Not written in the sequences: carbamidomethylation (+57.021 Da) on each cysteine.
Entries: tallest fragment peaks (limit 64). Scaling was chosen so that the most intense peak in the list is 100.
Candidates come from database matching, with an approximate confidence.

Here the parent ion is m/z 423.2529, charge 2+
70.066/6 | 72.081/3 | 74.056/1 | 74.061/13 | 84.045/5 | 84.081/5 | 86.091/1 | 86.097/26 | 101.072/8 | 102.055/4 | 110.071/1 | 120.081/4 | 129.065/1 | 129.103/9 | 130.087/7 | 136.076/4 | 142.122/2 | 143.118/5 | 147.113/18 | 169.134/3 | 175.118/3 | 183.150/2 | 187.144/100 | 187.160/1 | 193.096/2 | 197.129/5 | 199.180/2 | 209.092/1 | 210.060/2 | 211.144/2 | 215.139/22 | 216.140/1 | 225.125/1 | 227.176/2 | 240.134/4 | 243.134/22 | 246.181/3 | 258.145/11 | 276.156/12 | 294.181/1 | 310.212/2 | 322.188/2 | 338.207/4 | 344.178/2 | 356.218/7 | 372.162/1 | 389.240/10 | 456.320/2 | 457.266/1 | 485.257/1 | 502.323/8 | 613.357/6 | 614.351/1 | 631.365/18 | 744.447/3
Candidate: TLELLEK, very high
Mods: none; Formula: C38H68N8O13; Theoretical neutral mass: 844.4906 Da; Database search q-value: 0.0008; Residues the ladder does not order: none
Interpreted peaks: 74.06 is a1; 84.05 is immonium E-18; 84.08 is immonium K-17; 86.10 is immonium L/I; 102.06 is immonium E; 129.10 is y1-18; 130.09 is y1-17; 147.11 is y1; 187.14 is a2; 197.13 is b2-18; 199.18 is LL-28 internal; 215.14 is b2; 225.13 is LE-18 internal; 227.18 is LL internal; 243.13 is LE internal; 258.15 is y2-18; 276.16 is y2; 338.21 is LEL-18 internal; 344.18 is b3; 356.22 is LEL internal; 389.24 is y3; 457.27 is b4; 485.26 is ELLE internal; 502.32 is y4; 613.36 is y5-18; 631.37 is y5; 744.45 is y6

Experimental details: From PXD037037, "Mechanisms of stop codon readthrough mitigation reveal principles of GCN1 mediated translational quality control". Organisms in this study: Caenorhabditis elegans and Homo sapiens. Protease used: trypsin. Instrument: Q Exactive HF; fragmentation: HCD.